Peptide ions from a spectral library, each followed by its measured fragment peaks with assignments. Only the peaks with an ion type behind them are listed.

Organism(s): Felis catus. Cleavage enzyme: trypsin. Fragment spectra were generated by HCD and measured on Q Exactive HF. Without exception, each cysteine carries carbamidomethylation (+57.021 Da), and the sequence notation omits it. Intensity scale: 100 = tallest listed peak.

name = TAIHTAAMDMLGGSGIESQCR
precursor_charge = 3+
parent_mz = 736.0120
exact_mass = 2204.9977
ProductMz,rel_int [%],ion
679.28,100,y5
1050.47,94,y10
912.42,93,b9
175.12,89,y1
110.07,89,imm. H
104.05,77,imm. M
550.24,75,y4
849.39,52,y7
666.36,38,b7
993.44,38,y9
1043.47,35,b10
423.24,26,b4
524.29,26,b5
797.39,24,b8
318.12,23,y2-NH3
157.11,22,y1-H2O
792.37,22,y6
END
ID confidence: almost certain

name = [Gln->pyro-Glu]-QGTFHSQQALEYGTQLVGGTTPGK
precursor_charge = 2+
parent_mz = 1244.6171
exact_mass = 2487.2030
ProductMz,rel_int [%],ion
301.19,100,y3
617.33,35,y7
554.24,31,b5
968.42,29,b9
1210.56,26,b11
526.24,25,a5
897.38,25,b8
1081.51,21,b10
204.13,17,y2
641.27,16,b6
769.32,16,b7
402.24,14,y4
716.40,11,y8
1373.61,10,b12
1115.60,9,y12
283.18,9,y3-H2O
751.31,8,b7-H2O
1278.67,7,y13
1659.75,7,b15
1871.90,7,b17
1772.83,7,b16
560.31,7,y6
613.27,6,a6
186.12,6,y2-H2O
623.26,5,b6-H2O
1430.63,5,b13
829.48,5,y9
1520.79,5,y15
1591.83,4,y16
1513.68,4,b14-H2O
384.22,4,y4-H2O
1407.72,4,y14
503.28,4,y5
1193.53,4,b11-NH3
1641.74,4,b15-H2O
950.41,4,b9-H2O
869.39,3,a8
1236.09,3,prec-NH3++
END
ID confidence: almost certain

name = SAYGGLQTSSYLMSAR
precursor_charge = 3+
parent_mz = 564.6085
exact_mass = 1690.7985
ProductMz,rel_int [%],ion
136.08,100,imm. Y
86.10,99,imm. L/I
131.08,45,a2
175.12,42,y1
464.23,30,y4
159.08,24,b2
577.31,21,y5
84.05,21,imm. Q-NH3
101.07,15,imm. Q
333.19,14,y3
104.05,14,imm. M
827.41,13,y7
158.09,11,y1-NH3
740.38,11,y6
278.11,11,YGG internal
290.12,9,MSA internal
914.44,7,y8
1015.49,7,y9
END
ID confidence: almost certain